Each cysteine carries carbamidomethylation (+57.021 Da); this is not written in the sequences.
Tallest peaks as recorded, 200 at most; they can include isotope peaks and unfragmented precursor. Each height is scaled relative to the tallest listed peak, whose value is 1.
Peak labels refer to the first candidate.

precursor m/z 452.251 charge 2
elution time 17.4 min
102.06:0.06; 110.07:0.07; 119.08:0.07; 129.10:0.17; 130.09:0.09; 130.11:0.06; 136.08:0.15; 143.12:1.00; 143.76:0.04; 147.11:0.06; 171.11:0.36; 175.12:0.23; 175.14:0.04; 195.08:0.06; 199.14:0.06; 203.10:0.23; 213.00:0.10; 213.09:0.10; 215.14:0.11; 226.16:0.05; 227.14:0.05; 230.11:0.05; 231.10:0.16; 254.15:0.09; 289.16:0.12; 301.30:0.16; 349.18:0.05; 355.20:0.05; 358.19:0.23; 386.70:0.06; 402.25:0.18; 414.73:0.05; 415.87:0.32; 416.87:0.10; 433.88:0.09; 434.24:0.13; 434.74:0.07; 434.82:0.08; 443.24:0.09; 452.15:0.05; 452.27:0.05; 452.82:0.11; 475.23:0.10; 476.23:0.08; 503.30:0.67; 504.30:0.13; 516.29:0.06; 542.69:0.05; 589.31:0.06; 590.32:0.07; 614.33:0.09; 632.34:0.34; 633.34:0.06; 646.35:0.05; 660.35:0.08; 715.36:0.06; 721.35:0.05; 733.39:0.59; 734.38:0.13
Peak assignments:
  175.12 y1 +R
  289.16 y2 +N
  402.25 y3 +L
  503.30 y4 +T
  632.34 y5 +E
  733.39 y6 +T
  171.11 b2 +GL
  614.33 y5-H2O
  358.19 y6-H2O++
  414.73 y7-H2O++
  254.15 b3-H2O
  143.12 a2
  443.24 prec-H2O++
  203.10 int. TE-CO
  213.09 int. TE-H2O
  215.14 int. LT
  231.10 int. TE
  102.06 immonium E
  504.30 y4 13C
  633.34 y5 13C
Candidates, best first:
- GLTETLNR, probability 0.99
Elemental formula: C37H66N12O14 | Share of listed intensity explained: 60% | Bonds covered: 6 of 7 | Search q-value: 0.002 | From protein: Transforming growth factor-beta-induced protein ig-h3 (TGFBI, Q15582) | Species: Homo sapiens | Observed mass: 902.487 Da | Termini: one end was not made by the enzyme

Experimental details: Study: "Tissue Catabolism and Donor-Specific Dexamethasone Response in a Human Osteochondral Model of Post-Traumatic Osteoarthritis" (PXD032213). Sample origin: Homo sapiens. Sample details: material: explant culture medium; clinical group: normal (Collins grade 0-1); treatment: no treatment; time: pooled medium days 3-21; medium: low-glucose phenol red-free DMEM. Protein digestion was performed with trypsin. Recorded with HCD fragmentation (instrument: Q Exactive HF-X).